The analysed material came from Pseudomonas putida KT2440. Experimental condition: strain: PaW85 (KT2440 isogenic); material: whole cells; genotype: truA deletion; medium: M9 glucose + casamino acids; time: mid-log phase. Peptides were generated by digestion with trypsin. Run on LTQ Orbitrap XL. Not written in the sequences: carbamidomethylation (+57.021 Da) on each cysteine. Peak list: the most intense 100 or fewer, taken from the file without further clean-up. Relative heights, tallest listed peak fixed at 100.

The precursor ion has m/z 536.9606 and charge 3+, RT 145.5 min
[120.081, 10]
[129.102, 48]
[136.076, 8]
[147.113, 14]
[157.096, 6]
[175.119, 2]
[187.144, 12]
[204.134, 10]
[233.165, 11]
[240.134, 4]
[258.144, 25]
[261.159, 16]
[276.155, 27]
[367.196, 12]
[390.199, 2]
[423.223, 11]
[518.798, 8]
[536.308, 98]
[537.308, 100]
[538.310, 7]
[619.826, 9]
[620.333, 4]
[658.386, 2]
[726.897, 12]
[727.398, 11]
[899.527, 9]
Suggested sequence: GVTISDHGAIQELIR - 0.99
Elemental formula: C69H117N21O23; Calculated monoisotopic mass: 1607.8631 Da; Matched intensity: 29%; Bonds covered: 7 of 14; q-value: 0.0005; Protein: Periplasmic beta-glucosidase (bglX, Q88N13); Species: Pseudomonas putida; Precursor neutral mass: 1607.860 Da
Peak labels: 129.10 a2 | 258.14 b3 | 726.90 y13^2+ | 727.40 y13^2+ 13C | 899.53 y8 | 619.83 y11^2+ | 518.80 y9^2+ | 157.10 b2 | 240.13 b3-H2O | 620.33 y11^2+ 13C | 175.12 y1 | 658.39 y5